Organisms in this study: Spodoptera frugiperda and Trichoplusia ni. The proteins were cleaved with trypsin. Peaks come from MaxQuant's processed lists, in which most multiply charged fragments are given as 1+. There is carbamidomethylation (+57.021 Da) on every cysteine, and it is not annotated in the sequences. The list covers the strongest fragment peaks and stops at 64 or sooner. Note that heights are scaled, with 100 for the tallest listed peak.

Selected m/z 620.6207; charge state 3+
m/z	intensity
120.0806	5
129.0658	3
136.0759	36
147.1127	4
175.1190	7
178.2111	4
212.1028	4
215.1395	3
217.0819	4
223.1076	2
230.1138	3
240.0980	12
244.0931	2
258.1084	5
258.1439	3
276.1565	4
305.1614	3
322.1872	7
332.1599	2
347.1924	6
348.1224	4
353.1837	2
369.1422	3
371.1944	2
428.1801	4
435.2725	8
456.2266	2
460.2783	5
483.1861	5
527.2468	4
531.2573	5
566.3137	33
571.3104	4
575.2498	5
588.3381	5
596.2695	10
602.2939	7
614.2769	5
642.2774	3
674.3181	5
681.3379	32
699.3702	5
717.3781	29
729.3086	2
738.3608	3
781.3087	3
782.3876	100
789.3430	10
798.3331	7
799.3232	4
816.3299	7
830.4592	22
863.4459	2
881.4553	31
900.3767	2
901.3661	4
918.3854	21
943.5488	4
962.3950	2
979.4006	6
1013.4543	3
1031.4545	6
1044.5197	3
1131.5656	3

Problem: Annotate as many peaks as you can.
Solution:
- y1+ +R, 175.1190
- y2+ +F, 322.1872
- y3+ +L, 435.2725
- y4+ +M, 566.3137
- y5+ +D, 681.3379
- y6+ +T, 782.3876
- y7+ +V, 881.4553
- y8+ +Y, 1044.5197
- b2+ +EQ, 258.1084
- b5+ +ENL, 614.2769
- b6+ +D, 729.3086
- b7+ +S, 816.3299
- b8+ +Y, 979.4006
- y2-NH3+, 305.1614
- y7-H2O+, 863.4459
- b2-H2O+, 240.0980
- b3-H2O+, 369.1422
- b4-H2O+, 483.1861
- b5-H2O+, 596.2695
- b7-H2O+, 798.3331
- a2+, 230.1138
- int TD, 217.0819
- int EN, 244.0931
- int TDM, 348.1224
- F immonium, 120.0806
- Y immonium, 136.0759

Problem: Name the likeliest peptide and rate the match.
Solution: EQENLDSYVTDMLFR
Est. probability: 0.99
Other contenders: none in contention

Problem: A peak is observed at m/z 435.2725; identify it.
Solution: The ion y3+ accounts for m/z 435.2725: the last 3 residues (LFR), charge 1+.

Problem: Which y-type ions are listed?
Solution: y1, y2, y3, y4, y5, y6, y7 and y8.

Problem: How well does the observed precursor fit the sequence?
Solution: Against the calculated m/z of 620.6209, the error is -0.2 ppm.